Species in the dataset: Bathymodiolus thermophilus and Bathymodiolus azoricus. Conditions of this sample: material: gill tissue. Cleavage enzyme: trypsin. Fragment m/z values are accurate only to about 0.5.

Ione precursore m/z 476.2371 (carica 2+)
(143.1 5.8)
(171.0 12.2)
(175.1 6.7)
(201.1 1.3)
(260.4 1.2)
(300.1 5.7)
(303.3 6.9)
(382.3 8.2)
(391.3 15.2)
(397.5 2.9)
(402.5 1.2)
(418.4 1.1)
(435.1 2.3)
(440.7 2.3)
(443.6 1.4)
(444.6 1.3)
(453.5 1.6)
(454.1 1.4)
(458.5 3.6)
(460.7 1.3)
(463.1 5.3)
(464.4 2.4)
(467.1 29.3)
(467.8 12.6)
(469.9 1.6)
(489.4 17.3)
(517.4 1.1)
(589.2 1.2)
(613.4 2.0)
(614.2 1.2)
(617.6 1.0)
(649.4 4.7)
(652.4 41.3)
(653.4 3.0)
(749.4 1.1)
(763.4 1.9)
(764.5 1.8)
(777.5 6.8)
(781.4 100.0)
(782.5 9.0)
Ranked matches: {"AVEYWQR": "99%"}
Modifications: none | Formula: C44H62N12O12 | Calculated monoisotopic mass: 950.4610 Da | Intensity explained: 85% | Bond coverage: 6 of 6 | Measured neutral mass: 950.460 Da
What each peak is:
(143.1 5.8) <a(2)>
(171.0 12.2) <b(2)>
(175.1 6.7) <y(1)>
(201.1 1.3) <n/a>
(260.4 1.2) <n/a>
(300.1 5.7) <b(3)>
(303.3 6.9) <y(2)>
(382.3 8.2) <y(5)-H2O++>
(391.3 15.2) <y(5)++>
(397.5 2.9) <n/a>
(402.5 1.2) <n/a>
(418.4 1.1) <n/a>
(435.1 2.3) <n/a>
(440.7 2.3) <y(6)++>
(443.6 1.4) <n/a>
(444.6 1.3) <n/a>
(453.5 1.6) <n/a>
(454.1 1.4) <n/a>
(458.5 3.6) <n/a>
(460.7 1.3) <n/a>
(463.1 5.3) <b(4)>
(464.4 2.4) <n/a>
(467.1 29.3) <precursor-H2O++>
(467.8 12.6) <n/a>
(469.9 1.6) <n/a>
(489.4 17.3) <y(3)>
(517.4 1.1) <n/a>
(589.2 1.2) <n/a>
(613.4 2.0) <n/a>
(614.2 1.2) <n/a>
(617.6 1.0) <n/a>
(649.4 4.7) <b(5)>
(652.4 41.3) <y(4)>
(653.4 3.0) <y(4) isotope>
(749.4 1.1) <n/a>
(763.4 1.9) <n/a>
(764.5 1.8) <n/a>
(777.5 6.8) <b(6)>
(781.4 100.0) <y(5)>
(782.5 9.0) <y(5) isotope>